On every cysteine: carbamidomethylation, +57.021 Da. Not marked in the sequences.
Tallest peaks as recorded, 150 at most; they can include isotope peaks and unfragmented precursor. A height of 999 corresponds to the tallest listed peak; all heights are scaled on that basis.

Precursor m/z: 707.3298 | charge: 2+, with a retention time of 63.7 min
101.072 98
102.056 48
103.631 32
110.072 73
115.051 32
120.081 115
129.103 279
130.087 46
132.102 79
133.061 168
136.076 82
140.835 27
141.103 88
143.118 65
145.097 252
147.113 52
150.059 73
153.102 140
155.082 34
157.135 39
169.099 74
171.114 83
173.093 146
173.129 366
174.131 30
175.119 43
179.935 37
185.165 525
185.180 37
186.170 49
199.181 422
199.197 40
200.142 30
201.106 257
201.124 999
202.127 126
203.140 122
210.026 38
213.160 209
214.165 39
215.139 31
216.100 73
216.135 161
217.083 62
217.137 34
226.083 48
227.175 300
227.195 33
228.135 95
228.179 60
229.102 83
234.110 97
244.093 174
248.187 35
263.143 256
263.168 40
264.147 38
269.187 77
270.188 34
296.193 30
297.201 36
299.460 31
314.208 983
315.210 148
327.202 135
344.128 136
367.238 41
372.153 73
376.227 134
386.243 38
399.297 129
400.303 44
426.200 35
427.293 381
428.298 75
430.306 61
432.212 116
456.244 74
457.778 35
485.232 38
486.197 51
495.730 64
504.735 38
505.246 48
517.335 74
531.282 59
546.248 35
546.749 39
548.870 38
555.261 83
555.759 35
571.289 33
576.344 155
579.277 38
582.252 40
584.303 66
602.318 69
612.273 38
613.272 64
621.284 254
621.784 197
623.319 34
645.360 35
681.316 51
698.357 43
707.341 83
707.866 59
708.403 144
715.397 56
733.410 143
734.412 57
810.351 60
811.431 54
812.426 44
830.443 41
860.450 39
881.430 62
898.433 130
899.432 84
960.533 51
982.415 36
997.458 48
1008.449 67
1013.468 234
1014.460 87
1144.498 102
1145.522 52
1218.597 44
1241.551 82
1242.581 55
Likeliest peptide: TAPMDYRFPTTN, probability 99%
Formula: C62H92N16O20S
Theoretical neutral mass: 1412.6395 Da
Precursor mass error: +4.0 ppm
Cleavage: one end was not made by the enzyme
Residues the ladder does not order: T1-A2, Y6-R7, P9-T10
Peak labels:
621.284,y10²⁺
145.097,a2
1013.468,y8
621.784,y10²⁺ M+1
133.061,y1
173.093,b2
898.433,y7
432.212,y4
120.081,imm. F
1144.498,y9
234.110,y2
899.432,y7 M+1
1241.551,y10
136.076,imm. Y
216.100,y2-H2O
881.430,y7-NH3
217.083,y2-NH3
582.252,b10-NH3²⁺
612.273,y10-H2O²⁺
579.277,y5
155.082,b2-H2O
115.051,y1-H2O

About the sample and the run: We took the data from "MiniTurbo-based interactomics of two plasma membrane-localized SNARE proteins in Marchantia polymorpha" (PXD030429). Biological source: Marchantia polymorpha. The protease here was trypsin. Measured on Q Exactive (HCD).